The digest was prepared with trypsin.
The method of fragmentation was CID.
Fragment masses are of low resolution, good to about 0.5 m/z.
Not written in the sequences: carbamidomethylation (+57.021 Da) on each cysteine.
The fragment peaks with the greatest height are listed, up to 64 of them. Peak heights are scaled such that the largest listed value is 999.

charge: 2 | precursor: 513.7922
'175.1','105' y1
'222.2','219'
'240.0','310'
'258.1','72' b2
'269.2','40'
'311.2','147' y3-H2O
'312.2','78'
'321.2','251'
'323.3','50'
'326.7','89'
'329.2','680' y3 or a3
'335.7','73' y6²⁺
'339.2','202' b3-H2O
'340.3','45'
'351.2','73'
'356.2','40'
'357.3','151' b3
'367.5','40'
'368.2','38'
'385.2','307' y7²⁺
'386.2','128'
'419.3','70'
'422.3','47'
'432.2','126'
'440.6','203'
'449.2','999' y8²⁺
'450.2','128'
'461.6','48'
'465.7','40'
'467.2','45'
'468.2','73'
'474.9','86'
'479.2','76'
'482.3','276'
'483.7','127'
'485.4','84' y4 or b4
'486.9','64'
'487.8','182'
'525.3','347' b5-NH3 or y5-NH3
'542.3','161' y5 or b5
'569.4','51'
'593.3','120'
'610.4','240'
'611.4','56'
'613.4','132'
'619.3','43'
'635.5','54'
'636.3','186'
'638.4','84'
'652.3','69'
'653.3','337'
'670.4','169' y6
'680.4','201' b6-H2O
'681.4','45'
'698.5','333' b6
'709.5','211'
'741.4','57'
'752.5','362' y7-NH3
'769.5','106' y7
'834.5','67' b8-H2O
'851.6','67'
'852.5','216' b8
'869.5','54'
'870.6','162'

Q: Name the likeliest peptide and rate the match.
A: EKVQGRPGR
Estimated confidence: 99%